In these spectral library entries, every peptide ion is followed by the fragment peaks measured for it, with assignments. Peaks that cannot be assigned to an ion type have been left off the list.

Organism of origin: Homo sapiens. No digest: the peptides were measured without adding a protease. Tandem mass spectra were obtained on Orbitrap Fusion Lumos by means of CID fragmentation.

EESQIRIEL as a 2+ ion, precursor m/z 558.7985
216.098 = 8 internal-SQ
241.081 = 9 b2-18
243.134 = 33 y2-18
259.092 = 6 b2
261.144 = 6 y2
328.114 = 6 b3-18
363.183 = 5 b6-18^2+
374.228 = 10 y3
399.235 = 28 internal-RIE
419.725 = 5 b7-18^2+
429.756 = 6 y7^2+
456.172 = 42 b4-18
484.246 = 29 b8-18^2+
493.251 = 33 b8^2+
512.319 = 17 y4-18
530.330 = 100 y4
569.256 = 46 b5-18
587.267 = 9 b5
643.414 = 35 y5
725.358 = 40 b6-18
743.368 = 12 b6
771.471 = 6 y6
838.442 = 51 b7-18
856.453 = 17 b7
858.509 = 20 y7
967.484 = 62 b8-18
985.497 = 6 b8
Confidence in the match: firm

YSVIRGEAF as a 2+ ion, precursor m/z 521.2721
166.086 = 27 y1
185.165 = 7 internal-VI-28
213.160 = 6 internal-VI
223.108 = 22 a2
233.092 = 10 b2-18
237.123 = 32 y2
251.102 = 27 b2
258.108 = 5 internal-GEA
332.160 = 33 b3-18
350.170 = 5 b3
396.224 = 10 y7^2+
405.176 = 3 y4-18
423.187 = 9 y4
429.727 = 16 b8-18^2+
435.260 = 7 a4
438.732 = 25 b8^2+
463.255 = 7 b4
579.289 = 46 y5
619.356 = 34 b5
676.379 = 3 b6
692.373 = 81 y6
791.441 = 91 y7
805.420 = 67 b7
858.449 = 3 b8-18
876.457 = 100 b8
Confidence in the match: firm

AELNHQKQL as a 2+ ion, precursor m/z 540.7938
201.086 = 4 b2
242.150 = 25 y2-18
243.134 = 11 y2-17
260.160 = 4 y2
388.256 = 7 y3
411.217 = 7 b7^2+
432.241 = 17 y7-17^2+
440.753 = 28 y7^2+
466.240 = 24 b8-18^2+
466.736 = 27 b8-17^2+
475.246 = 100 b8^2+
516.316 = 13 y4
565.272 = 16 b5
653.376 = 11 y5
693.332 = 25 b6
767.414 = 5 y6
804.401 = 6 b7-17
821.427 = 65 b7
Confidence in the match: firm

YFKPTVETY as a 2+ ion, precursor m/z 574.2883
182.081 = 40 y1
283.128 = 48 y2
283.144 = 63 a2
311.138 = 41 b2
394.161 = 25 y3-18
439.234 = 23 b3
474.744 = 28 b8-18^2+
483.752 = 50 b8^2+
691.330 = 27 y6-18
709.340 = 94 y6
736.403 = 61 b6
819.425 = 43 y7-18
837.435 = 100 y7
865.445 = 97 b7
948.479 = 11 b8-18
966.498 = 91 b8
Confidence in the match: firm

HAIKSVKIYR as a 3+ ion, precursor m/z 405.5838
175.118 = 10 y1
181.108 = 11 a2
209.103 = 43 b2
260.156 = 39 b5-18^2+
281.671 = 15 y4-17^2+
290.185 = 16 y4^2+
304.177 = 19 b3-18
322.188 = 15 b3
338.182 = 29 y2
339.718 = 5 y5^2+
382.743 = 32 b7^2+
383.235 = 33 y6^2+
430.280 = 5 b8-18^2+
432.270 = 5 b4-18
439.285 = 6 b8^2+
447.283 = 18 y7^2+
450.283 = 12 b4
451.266 = 100 y3
503.824 = 63 y8^2+
530.338 = 5 y9-18^2+
539.343 = 82 y9^2+
579.361 = 45 y4
618.375 = 6 b6-18
678.431 = 25 y5
765.461 = 24 y6
Confidence in the match: firm

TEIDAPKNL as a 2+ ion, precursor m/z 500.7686
203.103 = 20 a2
226.155 = 4 internal-PK
229.118 = 4 y2-17
231.097 = 62 b2
246.145 = 3 y2
344.181 = 16 b3
378.200 = 2 b7^2+
385.724 = 4 y7^2+
453.281 = 3 y4-18
454.265 = 4 y4-17
459.208 = 13 b4
471.292 = 43 y4
512.236 = 10 b5-18
530.245 = 17 b5
542.330 = 21 y5
657.357 = 65 y6
752.428 = 3 y7-18
753.418 = 4 y7-17
755.394 = 8 b7
770.441 = 100 y7
869.438 = 11 b8
Confidence in the match: firm